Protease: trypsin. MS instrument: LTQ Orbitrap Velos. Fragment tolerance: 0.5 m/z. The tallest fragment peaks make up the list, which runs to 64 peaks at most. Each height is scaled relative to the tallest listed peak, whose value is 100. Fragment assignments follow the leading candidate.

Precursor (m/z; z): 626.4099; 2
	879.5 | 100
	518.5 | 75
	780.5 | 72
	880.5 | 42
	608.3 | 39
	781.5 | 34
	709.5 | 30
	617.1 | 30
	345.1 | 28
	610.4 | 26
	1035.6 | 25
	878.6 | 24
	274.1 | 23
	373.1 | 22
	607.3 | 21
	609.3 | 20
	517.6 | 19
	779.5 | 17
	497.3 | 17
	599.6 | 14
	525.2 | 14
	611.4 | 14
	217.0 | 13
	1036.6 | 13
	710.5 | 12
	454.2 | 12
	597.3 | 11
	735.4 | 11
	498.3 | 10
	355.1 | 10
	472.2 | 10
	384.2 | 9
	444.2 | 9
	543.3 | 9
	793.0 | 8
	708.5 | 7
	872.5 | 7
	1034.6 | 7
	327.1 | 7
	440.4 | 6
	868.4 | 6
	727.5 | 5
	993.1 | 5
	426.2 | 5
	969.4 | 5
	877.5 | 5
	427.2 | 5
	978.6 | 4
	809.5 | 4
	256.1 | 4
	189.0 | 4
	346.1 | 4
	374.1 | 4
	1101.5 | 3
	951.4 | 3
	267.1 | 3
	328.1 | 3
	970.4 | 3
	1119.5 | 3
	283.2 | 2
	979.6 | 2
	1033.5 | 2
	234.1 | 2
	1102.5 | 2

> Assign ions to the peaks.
{"283.2": "y2 +K[+4.0251]K[+4.0251]", "384.2": "y3 +T", "497.3": "y4 +L", "610.4": "y5 +L", "709.5": "y6 +V", "780.5": "y7 +A", "879.5": "y8 +V", "440.4": "y8^2", "978.6": "y9 +V", "1035.6": "y10 +G", "518.5": "y10^2", "217.0": "b2 +SE", "274.1": "b3 +G", "373.1": "b4 +V", "472.2": "b5 +V", "543.3": "b6 +A", "868.4": "b9 +VLL", "969.4": "b10 +T", "1101.5": "b11 +K[+4.0251]", "256.1": "b3-H2O", "355.1": "b4-H2O", "454.2": "b5-H2O", "525.2": "b6-H2O", "951.4": "b10-H2O", "189.0": "a2", "345.1": "a4", "444.2": "a5", "374.1": "b4 13C", "611.4": "y5 13C", "710.5": "y6 13C", "781.5": "y7 13C", "880.5": "y8 13C", "970.4": "b10 13C", "979.6": "y9 13C", "1036.6": "y10 13C", "1102.5": "b11 13C"}

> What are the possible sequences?
SEGVVAVLLTK[+4.0251]K[+4.0251] (99%)

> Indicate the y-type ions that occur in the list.
y2, y3, y4, y5, y6, y7, y8, y9 and y10.

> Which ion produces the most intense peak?
Ion y8 is the peak at m/z 879.5: the last 8 residues (VAVLLTKK), charge 1+.

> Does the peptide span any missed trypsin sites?
No, none.